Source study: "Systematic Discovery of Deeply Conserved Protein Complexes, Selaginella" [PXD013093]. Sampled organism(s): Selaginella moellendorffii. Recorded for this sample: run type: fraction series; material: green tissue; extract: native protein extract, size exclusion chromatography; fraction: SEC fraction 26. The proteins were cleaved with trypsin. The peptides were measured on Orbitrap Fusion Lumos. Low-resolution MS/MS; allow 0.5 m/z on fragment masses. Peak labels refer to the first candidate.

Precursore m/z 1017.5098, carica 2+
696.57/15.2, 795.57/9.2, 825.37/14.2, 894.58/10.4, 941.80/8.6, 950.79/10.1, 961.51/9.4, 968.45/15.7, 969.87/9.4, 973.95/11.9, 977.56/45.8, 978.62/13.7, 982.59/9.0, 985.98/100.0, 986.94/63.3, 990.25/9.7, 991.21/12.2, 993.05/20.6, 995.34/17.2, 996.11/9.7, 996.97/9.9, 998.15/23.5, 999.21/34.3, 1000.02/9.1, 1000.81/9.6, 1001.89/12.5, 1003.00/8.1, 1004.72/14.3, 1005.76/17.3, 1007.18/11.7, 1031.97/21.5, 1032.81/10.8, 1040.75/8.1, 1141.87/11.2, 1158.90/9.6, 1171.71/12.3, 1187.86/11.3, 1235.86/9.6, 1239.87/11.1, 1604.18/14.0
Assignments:
  696.57 y6
  795.57 y7 +V
  894.58 y8 +V
  1031.97 y9 +H
  1187.86 y11 +GV
  1604.18 y15
  968.45 y18 2+ +M[+15.9949]AI
  1239.87 b12
  1032.81 y9 isotope
ID: VM[+15.9949]AITNNSGVHVVYDSVGR 90%
PTMs: oxidation on M2
Precursor mass error: +2.5 ppm
Bond coverage: 7 of 18